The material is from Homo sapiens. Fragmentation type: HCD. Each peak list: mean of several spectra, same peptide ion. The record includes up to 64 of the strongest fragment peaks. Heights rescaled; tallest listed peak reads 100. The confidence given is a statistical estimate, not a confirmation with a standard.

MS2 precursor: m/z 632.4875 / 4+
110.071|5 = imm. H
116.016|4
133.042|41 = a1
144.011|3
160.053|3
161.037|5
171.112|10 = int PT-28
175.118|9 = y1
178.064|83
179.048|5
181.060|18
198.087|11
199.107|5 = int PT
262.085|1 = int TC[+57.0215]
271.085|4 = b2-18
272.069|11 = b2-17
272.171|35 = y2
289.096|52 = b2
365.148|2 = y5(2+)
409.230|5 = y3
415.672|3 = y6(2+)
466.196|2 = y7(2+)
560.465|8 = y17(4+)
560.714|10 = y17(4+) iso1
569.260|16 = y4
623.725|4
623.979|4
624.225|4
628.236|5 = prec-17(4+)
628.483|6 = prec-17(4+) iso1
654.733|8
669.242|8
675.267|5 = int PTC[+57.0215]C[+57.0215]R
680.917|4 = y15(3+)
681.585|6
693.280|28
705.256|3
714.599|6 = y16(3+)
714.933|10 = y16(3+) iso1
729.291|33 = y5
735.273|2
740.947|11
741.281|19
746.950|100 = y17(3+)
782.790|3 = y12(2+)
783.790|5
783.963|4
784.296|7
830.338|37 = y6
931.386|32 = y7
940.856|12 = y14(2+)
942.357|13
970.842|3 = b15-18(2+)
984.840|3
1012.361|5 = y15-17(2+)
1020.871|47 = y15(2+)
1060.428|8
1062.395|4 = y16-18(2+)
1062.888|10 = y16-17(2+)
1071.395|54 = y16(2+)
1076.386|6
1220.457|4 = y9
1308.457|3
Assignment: C[+57.0215]QPTC[+57.0215]C[+57.0215]RPSC[+57.0215]C[+57.0215]ETTC[+57.0215]C[+57.0215]HPR (99%)
Formula: C93H151N35O34S7
Calculated monoisotopic mass: 2525.9208 Da
Bonds covered: 13 of 18
Protein: Keratin-associated protein 4-9 (KRTAP4-9, Q9BYQ8)
Taxon: Homo sapiens